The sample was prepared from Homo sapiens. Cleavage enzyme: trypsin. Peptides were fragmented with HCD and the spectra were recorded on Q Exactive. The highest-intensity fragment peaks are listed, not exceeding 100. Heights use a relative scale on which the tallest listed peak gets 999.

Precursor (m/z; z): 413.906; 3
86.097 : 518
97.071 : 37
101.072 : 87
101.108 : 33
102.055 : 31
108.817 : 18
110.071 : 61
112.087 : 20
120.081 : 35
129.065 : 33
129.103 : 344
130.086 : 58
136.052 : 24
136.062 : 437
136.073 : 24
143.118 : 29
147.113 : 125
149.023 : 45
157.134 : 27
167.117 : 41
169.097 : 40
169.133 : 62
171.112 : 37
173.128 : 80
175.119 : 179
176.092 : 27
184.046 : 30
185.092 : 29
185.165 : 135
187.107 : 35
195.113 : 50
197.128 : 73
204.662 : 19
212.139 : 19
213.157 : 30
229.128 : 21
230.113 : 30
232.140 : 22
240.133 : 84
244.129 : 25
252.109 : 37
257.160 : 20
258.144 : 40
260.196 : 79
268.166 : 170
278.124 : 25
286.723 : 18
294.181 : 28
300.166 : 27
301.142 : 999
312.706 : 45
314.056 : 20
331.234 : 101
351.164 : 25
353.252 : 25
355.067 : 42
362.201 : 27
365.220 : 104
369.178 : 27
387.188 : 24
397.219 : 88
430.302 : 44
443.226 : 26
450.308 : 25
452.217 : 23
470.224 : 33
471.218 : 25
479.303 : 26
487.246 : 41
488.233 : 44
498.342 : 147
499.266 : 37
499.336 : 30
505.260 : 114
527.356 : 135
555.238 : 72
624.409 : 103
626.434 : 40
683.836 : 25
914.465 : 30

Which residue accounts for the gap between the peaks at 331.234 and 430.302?
Gap 99.068: valine (V), residue mass 99.068.

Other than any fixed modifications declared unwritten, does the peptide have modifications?
No modification to report.

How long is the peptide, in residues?
A total of 11 residues.

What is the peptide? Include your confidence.
KEETQPPVALK
Probability: 0.99

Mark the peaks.
86.097: Imm-L/I, 101.072: Imm-Q, 101.108: a1, 102.055: Imm-E, 129.103: y1-H2O, 130.086: y1-NH3, 147.113: y1, 185.092: b3-H2O²⁺, 240.133: b2-H2O, 258.144: b2, 260.196: y2, 268.166: internal PVA, 294.181: internal PPV, 312.706: y6²⁺, 331.234: y3, 365.220: internal PPVA, 369.178: b3-H2O, 387.188: b3, 430.302: y4, 470.224: b4-H2O, 488.233: b4, 527.356: y5, 624.409: y6

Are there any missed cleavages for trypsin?
Missed sites: 1, after K1.

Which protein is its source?
SERPINE1 mRNA-binding protein 1 (SERBP1, Q8NC51), residues 92 to 102.